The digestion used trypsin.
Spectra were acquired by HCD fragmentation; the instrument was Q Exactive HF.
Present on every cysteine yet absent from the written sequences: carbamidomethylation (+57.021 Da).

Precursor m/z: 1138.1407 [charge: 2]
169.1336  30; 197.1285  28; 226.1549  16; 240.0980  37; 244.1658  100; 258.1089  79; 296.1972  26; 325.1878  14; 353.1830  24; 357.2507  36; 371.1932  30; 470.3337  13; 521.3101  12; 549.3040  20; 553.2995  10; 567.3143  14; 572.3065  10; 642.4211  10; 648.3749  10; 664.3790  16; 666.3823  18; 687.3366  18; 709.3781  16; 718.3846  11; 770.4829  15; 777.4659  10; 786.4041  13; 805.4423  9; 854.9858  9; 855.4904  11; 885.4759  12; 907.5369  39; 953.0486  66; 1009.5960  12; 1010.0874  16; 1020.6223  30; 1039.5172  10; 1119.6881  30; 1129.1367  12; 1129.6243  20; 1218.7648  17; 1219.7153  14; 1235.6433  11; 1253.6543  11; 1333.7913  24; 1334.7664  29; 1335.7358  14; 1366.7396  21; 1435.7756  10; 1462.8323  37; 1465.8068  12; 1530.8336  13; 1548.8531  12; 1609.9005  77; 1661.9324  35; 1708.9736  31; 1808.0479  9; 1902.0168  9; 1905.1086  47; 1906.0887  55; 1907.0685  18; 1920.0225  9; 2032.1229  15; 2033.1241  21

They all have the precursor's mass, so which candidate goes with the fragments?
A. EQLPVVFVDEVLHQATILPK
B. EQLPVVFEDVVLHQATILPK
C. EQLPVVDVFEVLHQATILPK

Option B.

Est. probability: 0.99
Labelled peaks: 244.1658 is y2+, 357.2507 is y3+, 470.3337 is y4+, 642.4211 is y6+, 770.4829 is y7+, 907.5369 is y8+, 1020.6223 is y9+, 1119.6881 is y10+, 1218.7648 is y11+, 1333.7913 is y12+, 1462.8323 is y13+, 1609.9005 is y14+, 805.4423 is y14++, 1708.9736 is y15+, 854.9858 is y15++, 1808.0479 is y16+, 1905.1086 is y17+, 953.0486 is y17++, 1009.5960 is y18++, 258.1089 is b2+, 371.1932 is b3+, 567.3143 is b5+, 666.3823 is b6+, 2032.1229 is b18+, 226.1549 is y2-H2O+, 240.0980 is b2-H2O+, 353.1830 is b3-H2O+, 549.3040 is b5-H2O+, 648.3749 is b6-H2O+, 1039.5172 is b9-H2O+, 1902.0168 is b17-NH3+, 1129.1367 is prec-H2O++, 1129.6243 is prec-NH3++, 169.1336 is int PV-CO, 197.1285 is int PV, 296.1972 is int PVV, 572.3065 is int PVVFE, 687.3366 is int PVVFED, 855.4904 is y15++ isotope, 2033.1241 is b18+ isotope